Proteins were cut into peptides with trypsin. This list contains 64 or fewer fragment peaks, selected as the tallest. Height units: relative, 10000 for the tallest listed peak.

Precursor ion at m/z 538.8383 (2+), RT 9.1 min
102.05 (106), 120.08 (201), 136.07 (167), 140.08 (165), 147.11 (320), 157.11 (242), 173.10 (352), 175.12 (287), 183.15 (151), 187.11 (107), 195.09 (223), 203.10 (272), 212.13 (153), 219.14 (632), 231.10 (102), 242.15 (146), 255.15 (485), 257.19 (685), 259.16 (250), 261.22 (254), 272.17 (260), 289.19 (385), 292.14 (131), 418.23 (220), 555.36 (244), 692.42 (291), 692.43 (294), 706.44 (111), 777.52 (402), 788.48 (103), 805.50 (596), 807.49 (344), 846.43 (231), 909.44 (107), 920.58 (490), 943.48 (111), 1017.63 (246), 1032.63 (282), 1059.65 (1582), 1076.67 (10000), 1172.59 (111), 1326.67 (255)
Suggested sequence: RITALHLPR
Estimated confidence: 90%
Other candidates: none close
Calculated mass: 1075.6614 Da
Error: +0.6 ppm
Matched intensity: 61%
Bonds covered: 7 of 8
Precursor neutral mass: 1075.662 Da
Matched peaks: 175.12: y1 | 272.17: y2 | 706.44: y6 | 807.49: y7 | 920.58: y8 | 555.36: b5 | 692.42: b6 | 805.50: b7 | 157.11: y1-H2O | 255.15: y2-NH3 | 788.48: b7-NH3 | 1076.67: precursor